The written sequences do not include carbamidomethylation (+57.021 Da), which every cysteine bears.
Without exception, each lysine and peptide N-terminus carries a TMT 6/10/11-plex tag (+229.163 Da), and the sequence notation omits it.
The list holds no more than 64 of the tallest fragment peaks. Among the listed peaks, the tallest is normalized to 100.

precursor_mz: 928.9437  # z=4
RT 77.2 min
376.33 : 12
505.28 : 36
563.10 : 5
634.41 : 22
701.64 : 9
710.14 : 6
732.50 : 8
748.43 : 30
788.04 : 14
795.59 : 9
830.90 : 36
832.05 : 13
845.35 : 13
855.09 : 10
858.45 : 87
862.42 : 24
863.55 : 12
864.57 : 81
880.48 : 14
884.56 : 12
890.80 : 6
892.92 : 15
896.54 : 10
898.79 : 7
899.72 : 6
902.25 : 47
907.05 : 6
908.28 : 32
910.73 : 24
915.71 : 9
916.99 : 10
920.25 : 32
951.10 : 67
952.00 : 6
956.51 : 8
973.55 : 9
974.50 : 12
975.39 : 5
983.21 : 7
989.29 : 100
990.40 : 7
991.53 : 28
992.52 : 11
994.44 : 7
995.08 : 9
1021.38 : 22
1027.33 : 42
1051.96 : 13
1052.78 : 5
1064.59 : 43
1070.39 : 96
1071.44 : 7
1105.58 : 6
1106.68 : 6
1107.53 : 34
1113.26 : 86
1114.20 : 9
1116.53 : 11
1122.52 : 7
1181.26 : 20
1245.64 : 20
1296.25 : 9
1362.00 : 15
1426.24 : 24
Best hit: WTHDKYQGDGIVEDEEETMENNEEK
Posterior probability: 0.99
Other candidates: none
Mods: only the fixed ones
Molecular formula: C150[13C]12H245N36[15N]3O58S
Theoretical neutral mass: 3711.7455 Da
Precursor error: +0.1 ppm
Bond coverage: 14 of 24
Taxon: Homo sapiens
Observed mass: 3711.746 Da
Order taken from the database: W1-D9, G10-I11, V12-E13
Matched peaks:
376.33 y1
505.28 y2
634.41 y3
748.43 y4
788.04 b16^3+
795.59 b9^2+
830.90 b17^3+
845.35 y5-NH3
862.42 y5
864.57 b18^3+
880.48 b11^2+
908.28 b19^3+
951.10 b20^3+
973.55 y6-H2O
974.50 y6-NH3
975.39 y6-NH3 13C
989.29 b21^3+
991.53 y6
992.52 y6 13C
994.44 b13^2+
1027.33 b22^3+
1051.96 b14^2+
1070.39 b23^3+
1105.58 y7-NH3
1113.26 b24^3+
1116.53 b15^2+
1122.52 y7
1181.26 b16^2+
1245.64 b17^2+
1296.25 b18^2+
1362.00 b19^2+
1426.24 b20^2+

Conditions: In terms of species, the sample is from Homo sapiens. Sample conditions: fraction: 17. Digestion of the proteins employed trypsin. The fragmentation method was CID, and the measurements were made on Orbitrap Fusion Lumos. MS2 resolution: low (0.5 m/z tolerance).